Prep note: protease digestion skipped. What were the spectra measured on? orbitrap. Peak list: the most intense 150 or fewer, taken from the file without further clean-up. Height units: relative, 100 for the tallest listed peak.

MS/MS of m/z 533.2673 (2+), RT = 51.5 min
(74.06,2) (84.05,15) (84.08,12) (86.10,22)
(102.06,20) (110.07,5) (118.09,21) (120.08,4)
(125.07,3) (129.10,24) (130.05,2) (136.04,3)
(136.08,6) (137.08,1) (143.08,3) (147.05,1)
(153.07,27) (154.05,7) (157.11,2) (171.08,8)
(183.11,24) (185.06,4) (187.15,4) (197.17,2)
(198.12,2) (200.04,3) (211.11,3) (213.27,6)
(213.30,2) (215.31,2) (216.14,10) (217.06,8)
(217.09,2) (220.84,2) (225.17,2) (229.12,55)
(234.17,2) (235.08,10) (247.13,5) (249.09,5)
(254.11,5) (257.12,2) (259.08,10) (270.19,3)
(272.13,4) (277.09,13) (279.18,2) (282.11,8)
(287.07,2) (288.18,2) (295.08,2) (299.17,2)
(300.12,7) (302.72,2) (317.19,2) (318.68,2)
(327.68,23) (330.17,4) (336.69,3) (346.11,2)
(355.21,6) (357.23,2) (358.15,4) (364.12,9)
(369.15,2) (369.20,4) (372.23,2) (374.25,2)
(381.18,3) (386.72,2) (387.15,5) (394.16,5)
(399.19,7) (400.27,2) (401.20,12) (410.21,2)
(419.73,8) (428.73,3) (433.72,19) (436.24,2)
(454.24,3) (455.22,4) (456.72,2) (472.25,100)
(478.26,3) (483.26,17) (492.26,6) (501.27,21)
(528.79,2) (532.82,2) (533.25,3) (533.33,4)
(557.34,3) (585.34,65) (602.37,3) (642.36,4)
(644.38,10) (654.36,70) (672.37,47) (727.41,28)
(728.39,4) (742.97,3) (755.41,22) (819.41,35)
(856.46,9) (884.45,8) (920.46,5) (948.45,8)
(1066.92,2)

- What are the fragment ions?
  118.09: y1 +V | 247.13: y2 +E | 394.16: y3 +M[Oxidation] | 270.19: b2 +RI | 357.23: b3 +S | 472.25: b4 +D | 585.34: b5 +I | 672.37: b6 +S | 336.69: b6(2+) | 819.41: b7 +M[Oxidation] | 410.21: b7(2+) | 948.45: b8 +E | 229.12: y2-H2O | 330.17: y3-CH4SO | 454.24: b4-H2O | 455.22: b4-NH3 | 654.36: b6-H2O | 327.68: b6-H2O(2+) | 755.41: b7-CH4SO | 401.20: b7-H2O(2+) | 884.45: b8-CH4SO | 557.34: a5 | 644.38: a6 | 920.46: a8 | 501.27: precursor-CH4SO(2+) | 217.06: internal SM[Oxidation]-H2O | 235.08: internal SM[Oxidation] | 249.09: internal M[Oxidation]E-CO | 259.08: internal M[Oxidation]E-H2O | 277.09: internal M[Oxidation]E | 346.11: internal SM[Oxidation]E-H2O | 364.12: internal SM[Oxidation]E | 84.05: immonium E-H2O | 86.10: immonium L/I | 102.06: immonium E

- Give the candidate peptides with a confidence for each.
  RISDISM[Oxidation]EV
Probability correct: 99%

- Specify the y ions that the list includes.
  y1, y2 and y3.